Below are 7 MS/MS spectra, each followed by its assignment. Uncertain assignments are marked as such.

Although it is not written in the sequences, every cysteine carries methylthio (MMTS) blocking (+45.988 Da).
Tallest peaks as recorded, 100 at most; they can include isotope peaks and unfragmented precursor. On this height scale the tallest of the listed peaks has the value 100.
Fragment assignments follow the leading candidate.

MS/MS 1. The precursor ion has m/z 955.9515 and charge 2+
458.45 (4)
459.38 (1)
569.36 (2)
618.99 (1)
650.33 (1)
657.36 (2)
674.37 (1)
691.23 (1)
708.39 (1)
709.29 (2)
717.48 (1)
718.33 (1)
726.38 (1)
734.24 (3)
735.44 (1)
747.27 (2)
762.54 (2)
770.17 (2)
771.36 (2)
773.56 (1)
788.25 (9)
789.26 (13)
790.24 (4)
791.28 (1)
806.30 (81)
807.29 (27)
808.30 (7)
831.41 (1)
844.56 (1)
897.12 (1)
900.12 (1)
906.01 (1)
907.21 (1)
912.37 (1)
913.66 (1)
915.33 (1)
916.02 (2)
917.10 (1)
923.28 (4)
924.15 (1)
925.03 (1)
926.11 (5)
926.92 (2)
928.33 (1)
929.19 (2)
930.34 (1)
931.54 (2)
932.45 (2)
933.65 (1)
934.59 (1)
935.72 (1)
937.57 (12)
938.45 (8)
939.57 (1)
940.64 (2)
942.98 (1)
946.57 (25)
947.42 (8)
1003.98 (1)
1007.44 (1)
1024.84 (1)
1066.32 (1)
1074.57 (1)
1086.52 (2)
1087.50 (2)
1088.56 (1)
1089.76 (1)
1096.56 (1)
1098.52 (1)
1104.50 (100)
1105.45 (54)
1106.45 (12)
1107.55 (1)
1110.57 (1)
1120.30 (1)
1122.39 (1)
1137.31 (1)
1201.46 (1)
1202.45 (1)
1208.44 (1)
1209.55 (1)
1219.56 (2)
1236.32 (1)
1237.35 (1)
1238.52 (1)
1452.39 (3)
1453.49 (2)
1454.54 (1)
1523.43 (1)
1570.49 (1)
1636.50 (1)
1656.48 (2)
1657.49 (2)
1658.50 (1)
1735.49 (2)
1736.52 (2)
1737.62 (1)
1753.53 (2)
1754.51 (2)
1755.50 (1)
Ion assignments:
ion	m/z
y4	458.45
y10	1104.50
y15	1656.48
y16 +P	1753.53
b7	806.30
b13	1452.39
b7-H2O	788.25
b7-NH3	789.26
precursor-H2O(2+)	946.57
y4 M+1	459.38
b7-NH3 M+1	790.24
b7 M+1	807.29
y10 M+1	1105.45
b13 M+1	1453.49
y15 M+1	1657.49
y16 M+1	1754.51
Proposed sequence: RPSSNCDPYAVSEAIVR at M+1
Certainty: near certain, 99%
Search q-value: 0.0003

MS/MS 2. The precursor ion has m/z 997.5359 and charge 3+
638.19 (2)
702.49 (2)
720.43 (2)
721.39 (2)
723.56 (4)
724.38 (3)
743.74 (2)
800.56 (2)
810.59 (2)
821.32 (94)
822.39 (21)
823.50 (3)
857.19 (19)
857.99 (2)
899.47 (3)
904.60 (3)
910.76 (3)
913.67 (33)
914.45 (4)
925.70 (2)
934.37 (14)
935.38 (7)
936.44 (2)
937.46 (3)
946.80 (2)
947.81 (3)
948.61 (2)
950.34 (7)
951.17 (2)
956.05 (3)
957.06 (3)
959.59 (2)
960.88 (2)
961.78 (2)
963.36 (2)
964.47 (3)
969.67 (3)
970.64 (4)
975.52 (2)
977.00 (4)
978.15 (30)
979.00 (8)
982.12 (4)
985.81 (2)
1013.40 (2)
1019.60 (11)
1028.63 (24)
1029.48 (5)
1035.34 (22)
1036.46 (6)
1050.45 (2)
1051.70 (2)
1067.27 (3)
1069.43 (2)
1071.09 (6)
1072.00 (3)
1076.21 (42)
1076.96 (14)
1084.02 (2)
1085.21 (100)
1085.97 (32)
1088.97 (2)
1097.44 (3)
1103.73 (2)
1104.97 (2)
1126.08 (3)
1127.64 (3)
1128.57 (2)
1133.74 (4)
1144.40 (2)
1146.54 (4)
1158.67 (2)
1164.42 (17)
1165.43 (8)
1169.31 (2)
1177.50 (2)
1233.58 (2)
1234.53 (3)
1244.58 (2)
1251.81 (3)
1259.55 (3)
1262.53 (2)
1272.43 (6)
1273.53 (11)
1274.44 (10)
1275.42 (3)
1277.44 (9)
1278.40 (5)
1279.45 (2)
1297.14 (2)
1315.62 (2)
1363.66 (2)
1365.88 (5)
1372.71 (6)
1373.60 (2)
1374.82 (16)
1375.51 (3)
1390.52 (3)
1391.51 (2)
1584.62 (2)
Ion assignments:
ion	m/z
y7	821.32
y8 +L	934.37
y9 +T	1035.34
y10 +E	1164.42
y11 +L	1277.44
y12 +I	1390.52
y25(2+)	1374.82
b16(2+)	857.19
b17(2+) +L	913.67
b18(2+) +E	978.15
b19(2+) +T	1028.63
b20(2+) +L	1085.21
b23(2+) +PAE	1233.58
y11-H2O	1259.55
b19-H2O(2+)	1019.60
b20-H2O(2+)	1076.21
y7 M+1	822.39
y8 M+1	935.38
y9 M+1	1036.46
y10 M+1	1165.43
y11 M+1	1278.40
y12 M+1	1391.51
Proposed sequence: LKPGDLVGVNKDSYLILETLPAEYDAR at M+1
Certainty: near certain, 99%
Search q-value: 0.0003

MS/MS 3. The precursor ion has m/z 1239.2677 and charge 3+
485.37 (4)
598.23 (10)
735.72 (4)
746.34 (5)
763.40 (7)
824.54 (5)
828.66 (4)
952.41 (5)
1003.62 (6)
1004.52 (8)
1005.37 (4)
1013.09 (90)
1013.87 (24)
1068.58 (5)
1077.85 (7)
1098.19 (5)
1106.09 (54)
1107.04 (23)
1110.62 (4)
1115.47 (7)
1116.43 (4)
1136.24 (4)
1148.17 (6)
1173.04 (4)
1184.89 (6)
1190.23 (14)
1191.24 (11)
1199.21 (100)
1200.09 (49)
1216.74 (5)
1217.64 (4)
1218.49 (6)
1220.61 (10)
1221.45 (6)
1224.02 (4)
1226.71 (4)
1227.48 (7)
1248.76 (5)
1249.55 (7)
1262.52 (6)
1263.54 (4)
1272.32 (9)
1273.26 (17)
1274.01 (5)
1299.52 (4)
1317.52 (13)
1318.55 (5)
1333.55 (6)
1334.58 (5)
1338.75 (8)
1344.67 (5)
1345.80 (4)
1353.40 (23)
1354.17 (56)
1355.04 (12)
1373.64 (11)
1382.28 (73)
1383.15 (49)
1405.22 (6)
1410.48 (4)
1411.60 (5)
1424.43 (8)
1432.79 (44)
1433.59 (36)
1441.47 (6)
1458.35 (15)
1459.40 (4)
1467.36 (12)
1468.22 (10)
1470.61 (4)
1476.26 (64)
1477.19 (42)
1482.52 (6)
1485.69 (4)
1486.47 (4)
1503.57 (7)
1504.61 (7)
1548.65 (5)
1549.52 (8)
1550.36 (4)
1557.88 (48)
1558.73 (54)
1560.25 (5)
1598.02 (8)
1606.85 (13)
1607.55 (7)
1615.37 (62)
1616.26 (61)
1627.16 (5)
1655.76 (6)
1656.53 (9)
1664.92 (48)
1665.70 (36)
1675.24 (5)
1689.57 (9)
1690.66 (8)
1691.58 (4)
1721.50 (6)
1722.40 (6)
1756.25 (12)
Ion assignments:
ion	m/z
y5	598.23
y7 +LI	824.54
y8 +Q	952.41
y9 +Y	1115.47
y10 +F	1262.52
y11 +A	1333.55
y12 +H	1470.61
y18(2+)	1013.09
y20(2+) +GE	1106.09
y21(2+) +W	1199.21
y22(2+) +V	1248.76
y24(2+) +PI	1354.17
y25(2+) +G	1382.28
y26(2+) +T	1432.79
y27(2+) +S	1476.26
y28(2+) +Y	1557.88
y29(2+) +D	1615.37
y30(2+) +V	1664.92
y31(2+) +I	1721.50
b5	485.37
b7 +DY	763.40
b12	1218.49
b13 +V	1317.52
b16 +WGE	1689.57
b24(2+)	1226.71
b29(2+)	1558.73
y21-H2O(2+)	1190.23
y27-H2O(2+)	1467.36
b7-NH3	746.34
y9 M+1	1116.43
y10 M+1	1263.54
b13 M+1	1318.55
y11 M+1	1334.58
b16 M+1	1690.66
Proposed sequence: SGQIVDYSTGPIVWGEPGTNGQHAFYQLIHQGTR at M+2
Certainty: near certain, 99%
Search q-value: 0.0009

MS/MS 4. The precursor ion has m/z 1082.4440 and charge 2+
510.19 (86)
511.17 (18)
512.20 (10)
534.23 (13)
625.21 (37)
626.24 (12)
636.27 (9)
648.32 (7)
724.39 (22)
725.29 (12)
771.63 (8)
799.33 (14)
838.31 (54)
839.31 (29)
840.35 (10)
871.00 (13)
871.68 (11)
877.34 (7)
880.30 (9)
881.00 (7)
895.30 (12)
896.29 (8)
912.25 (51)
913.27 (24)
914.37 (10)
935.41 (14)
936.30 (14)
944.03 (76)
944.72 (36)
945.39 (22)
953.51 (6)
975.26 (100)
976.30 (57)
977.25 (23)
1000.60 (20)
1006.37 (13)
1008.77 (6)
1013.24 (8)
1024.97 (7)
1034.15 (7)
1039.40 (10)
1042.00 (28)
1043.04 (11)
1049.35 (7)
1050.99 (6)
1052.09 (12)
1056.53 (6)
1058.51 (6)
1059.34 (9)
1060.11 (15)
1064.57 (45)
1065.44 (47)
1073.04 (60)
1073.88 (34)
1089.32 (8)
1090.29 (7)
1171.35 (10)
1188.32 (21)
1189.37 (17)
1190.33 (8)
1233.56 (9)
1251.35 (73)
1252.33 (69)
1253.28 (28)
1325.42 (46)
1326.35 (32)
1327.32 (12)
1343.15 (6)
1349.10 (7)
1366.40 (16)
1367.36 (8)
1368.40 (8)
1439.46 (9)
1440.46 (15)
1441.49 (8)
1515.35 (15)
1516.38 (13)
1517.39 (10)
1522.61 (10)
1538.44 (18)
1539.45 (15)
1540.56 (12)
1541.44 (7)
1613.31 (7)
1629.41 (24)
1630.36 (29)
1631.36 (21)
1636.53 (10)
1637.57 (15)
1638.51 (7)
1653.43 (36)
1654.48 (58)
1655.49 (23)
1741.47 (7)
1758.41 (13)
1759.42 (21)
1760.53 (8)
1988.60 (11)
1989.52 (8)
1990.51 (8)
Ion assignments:
ion	m/z
y4	510.19
y5 +D	625.21
y6 +V	724.39
y7 +N	838.31
y8 +H	975.26
y10 +YL	1251.35
y11 +D	1366.40
y12 +C	1515.35
y13 +N	1629.41
y14 +E	1758.41
y15(2+) +K	944.03
y16(2+) +L	1000.60
b4	534.23
b5 +N	648.32
b7 +CD	912.25
b9 +YL	1188.32
b10 +H	1325.42
b11 +N	1439.46
b12 +V	1538.44
b13 +D	1653.43
b16 +CGE	1988.60
y14-NH3	1741.47
b7-NH3	895.30
b9-NH3	1171.35
b13-NH3	1636.53
precursor-H2O(2+)	1073.04
y4 M+1	511.17
y5 M+1	626.24
y6 M+1	725.29
y7 M+1	839.31
b7-NH3 M+1	896.29
b7 M+1	913.27
y8 M+1	976.30
b9 M+1	1189.37
y10 M+1	1252.33
b10 M+1	1326.35
y11 M+1	1367.36
y12 M+1	1516.38
b12 M+1	1539.45
y13 M+1	1630.36
b16 M+1	1989.52
Proposed sequence: YLKENCDYLHNVDCGER at M+1
Certainty: likely, 80%
Alternatives: YLKEN(+0.98)CDYLHNVDCGER - long shot, 15%; YLKENCDYLHN(+0.98)VDCGER - long shot, 5%
Either deamidation, or the instrument picked a heavier isotope.

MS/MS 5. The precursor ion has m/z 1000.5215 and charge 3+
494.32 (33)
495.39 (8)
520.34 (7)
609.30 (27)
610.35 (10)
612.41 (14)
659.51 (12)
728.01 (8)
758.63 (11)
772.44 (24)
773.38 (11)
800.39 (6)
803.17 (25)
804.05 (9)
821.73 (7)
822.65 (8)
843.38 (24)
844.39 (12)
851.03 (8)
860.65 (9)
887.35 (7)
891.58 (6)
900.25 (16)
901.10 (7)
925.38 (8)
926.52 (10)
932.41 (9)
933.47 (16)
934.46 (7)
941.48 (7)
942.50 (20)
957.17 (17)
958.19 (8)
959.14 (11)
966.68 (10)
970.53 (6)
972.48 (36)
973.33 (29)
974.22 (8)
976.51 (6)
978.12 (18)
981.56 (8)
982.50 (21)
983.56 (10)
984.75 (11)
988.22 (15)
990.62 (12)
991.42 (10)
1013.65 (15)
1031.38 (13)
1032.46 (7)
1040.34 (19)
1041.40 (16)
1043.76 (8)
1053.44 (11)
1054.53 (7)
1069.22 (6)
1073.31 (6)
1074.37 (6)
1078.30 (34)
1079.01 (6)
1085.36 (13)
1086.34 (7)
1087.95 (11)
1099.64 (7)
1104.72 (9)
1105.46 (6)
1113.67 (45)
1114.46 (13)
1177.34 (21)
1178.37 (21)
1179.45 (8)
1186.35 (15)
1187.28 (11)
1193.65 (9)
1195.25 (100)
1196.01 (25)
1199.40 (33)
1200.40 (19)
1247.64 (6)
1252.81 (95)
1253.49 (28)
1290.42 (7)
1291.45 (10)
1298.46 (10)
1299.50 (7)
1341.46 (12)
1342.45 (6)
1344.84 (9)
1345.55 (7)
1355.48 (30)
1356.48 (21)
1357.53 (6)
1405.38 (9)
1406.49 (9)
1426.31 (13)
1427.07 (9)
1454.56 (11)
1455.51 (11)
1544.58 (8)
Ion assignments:
ion	m/z
y4	494.32
y5 +D	609.30
y7 +AY	843.38
y8 +E	972.48
y9 +L	1085.36
y10 +N	1199.40
y11 +V	1298.46
y12 +G	1355.48
y13 +V	1454.56
y13(2+)	728.01
y22(2+)	1193.65
b6	612.41
b10	982.50
b11 +A	1053.44
b18(2+)	900.25
b19(2+) +N	957.17
b20(2+) +L	1013.65
b21(2+) +E	1078.30
b22(2+) +A	1113.67
b23(2+) +Y	1195.25
b24(2+) +D	1252.81
b26(2+) +PS	1344.84
b21-H2O(2+)	1069.22
b22-H2O(2+)	1104.72
b23-H2O(2+)	1186.35
y6 or b15(2+)	772.44
b27(2+) or y27-H2O(2+)	1426.31
y4 M+1	495.39
y5 M+1	610.35
y7 M+1	844.39
b10 M+1	983.56
b11 M+1	1054.53
y9 M+1	1086.34
y10 M+1	1200.40
y11 M+1	1299.50
y12 M+1	1356.48
y13 M+1	1455.51
Proposed sequence: KVIISAPSADAPM(+15.99)FVVGVNLEAYDPSYK at M+2
Certainty: near certain, 99%
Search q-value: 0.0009

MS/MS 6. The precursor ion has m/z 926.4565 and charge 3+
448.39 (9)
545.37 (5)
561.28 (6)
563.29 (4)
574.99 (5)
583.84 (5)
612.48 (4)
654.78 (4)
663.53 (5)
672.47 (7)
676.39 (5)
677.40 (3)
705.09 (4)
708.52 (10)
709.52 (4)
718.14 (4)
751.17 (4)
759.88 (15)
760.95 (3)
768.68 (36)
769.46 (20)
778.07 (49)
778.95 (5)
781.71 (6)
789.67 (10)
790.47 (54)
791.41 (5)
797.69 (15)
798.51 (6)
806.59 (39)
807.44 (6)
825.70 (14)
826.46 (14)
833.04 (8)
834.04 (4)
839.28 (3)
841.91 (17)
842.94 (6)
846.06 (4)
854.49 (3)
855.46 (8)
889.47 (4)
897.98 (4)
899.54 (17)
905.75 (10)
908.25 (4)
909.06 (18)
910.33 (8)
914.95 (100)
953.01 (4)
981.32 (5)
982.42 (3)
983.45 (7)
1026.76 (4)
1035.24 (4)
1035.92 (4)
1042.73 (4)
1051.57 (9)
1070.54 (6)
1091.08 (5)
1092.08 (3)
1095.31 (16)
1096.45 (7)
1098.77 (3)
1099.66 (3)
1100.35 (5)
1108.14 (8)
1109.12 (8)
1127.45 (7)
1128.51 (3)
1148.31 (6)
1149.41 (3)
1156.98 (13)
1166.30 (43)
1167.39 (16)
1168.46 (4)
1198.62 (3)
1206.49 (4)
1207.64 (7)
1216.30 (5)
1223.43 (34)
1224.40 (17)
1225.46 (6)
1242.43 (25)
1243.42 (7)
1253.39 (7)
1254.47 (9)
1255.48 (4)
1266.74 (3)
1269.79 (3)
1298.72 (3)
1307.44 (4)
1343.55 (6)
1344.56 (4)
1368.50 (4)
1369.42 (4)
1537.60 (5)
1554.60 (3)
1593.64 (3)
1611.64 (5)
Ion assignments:
ion	m/z
y5	561.28
y7 +FF	855.46
y8 +Q	983.45
y9 +S	1070.54
y10 +G	1127.45
y11 +N(+0.98)	1242.43
y12 +T	1343.55
y14 +PN	1554.60
y14(2+)	778.07
y15 +G	1611.64
y15(2+)	806.59
y16(2+) +A	841.91
y20(2+)	1051.57
y21(2+) +L	1108.14
b9	910.33
b10 +A	981.32
b11 +N	1095.31
b12 +A	1166.30
b13 +G	1223.43
b16(2+) +PNT	768.68
b17(2+) +N(+0.98)	825.70
y6 or b15-H2O(2+)	708.52
y15-NH3(2+) or y15-H2O(2+)	797.69
b23-NH3(2+) or b23-H2O(2+)	1156.98
b10 M+1	982.42
b11 M+1	1096.45
y10 M+1	1128.51
b12 M+1	1167.39
b13 M+1	1224.40
y11 M+1	1243.42
y12 M+1	1344.56
Proposed sequence: HTGPGILSM(+15.99)ANAGPNTN(+0.98)GSQFFITTVK
Certainty: near certain, 98%
Mass error: -0.5 ppm | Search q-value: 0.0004

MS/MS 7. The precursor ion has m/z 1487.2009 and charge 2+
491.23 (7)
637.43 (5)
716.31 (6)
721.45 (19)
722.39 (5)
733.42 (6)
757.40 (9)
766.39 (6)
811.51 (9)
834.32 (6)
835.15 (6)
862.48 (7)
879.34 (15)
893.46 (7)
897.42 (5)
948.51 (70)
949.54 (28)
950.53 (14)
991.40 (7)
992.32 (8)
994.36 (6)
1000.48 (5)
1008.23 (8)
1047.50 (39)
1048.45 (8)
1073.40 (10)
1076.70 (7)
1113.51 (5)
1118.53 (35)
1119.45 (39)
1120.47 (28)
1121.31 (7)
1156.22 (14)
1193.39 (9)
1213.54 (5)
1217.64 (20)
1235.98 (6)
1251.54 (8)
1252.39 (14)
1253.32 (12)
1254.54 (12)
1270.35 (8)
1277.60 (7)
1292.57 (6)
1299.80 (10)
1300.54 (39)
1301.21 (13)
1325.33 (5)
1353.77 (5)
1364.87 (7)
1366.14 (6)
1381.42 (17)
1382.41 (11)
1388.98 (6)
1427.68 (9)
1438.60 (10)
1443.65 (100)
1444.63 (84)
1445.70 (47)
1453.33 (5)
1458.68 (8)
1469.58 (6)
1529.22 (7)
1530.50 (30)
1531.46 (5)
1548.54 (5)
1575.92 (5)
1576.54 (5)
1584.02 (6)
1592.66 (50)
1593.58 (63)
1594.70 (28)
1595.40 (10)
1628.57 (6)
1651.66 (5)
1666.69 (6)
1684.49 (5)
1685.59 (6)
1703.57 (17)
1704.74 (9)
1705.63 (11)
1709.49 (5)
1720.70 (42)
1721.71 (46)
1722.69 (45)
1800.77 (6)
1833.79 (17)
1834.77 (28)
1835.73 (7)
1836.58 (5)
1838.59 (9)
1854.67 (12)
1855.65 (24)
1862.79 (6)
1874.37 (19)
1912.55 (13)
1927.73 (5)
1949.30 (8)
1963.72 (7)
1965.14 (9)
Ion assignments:
ion	m/z
y6	721.45
y9 +GGI	948.51
y10 +V	1047.50
y11 +A	1118.53
y12 +V	1217.64
y14 +PE	1443.65
y15 +C	1592.66
y16 +Q	1720.70
y17 +I	1833.79
y23(2+)	1300.54
b11	1381.42
b12 +C	1530.50
b15 +PEV	1855.65
b8-NH3	994.36
b15-NH3	1838.59
y9 M+1	949.54
y10 M+1	1048.45
b11 M+1	1382.41
y14 M+1	1444.63
b12 M+1	1531.46
y16 M+1	1721.71
Proposed sequence: LMEPVYQ(+0.98)CEIQCPEVAVGGIYGVLNR
Certainty: long shot, 35%
Alternatives: LMEPVYQCEIQCPEVAVGGIYGVLNR at M+1 - long shot, 30%; LMEPVYQCEIQ(+0.98)CPEVAVGGIYGVLNR - long shot, 20%
Either deamidation, or the instrument picked a heavier isotope.

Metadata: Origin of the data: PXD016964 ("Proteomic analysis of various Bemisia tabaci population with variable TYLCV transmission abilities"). Material from Bemisia tabaci was analysed. Conditions of this sample: material: whole adult insects; medium: cotton seedlings. The digestion used trypsin. Mass spectrometer used: LTQ Orbitrap Velos. The fragment scans are low resolution (about ±0.5 m/z).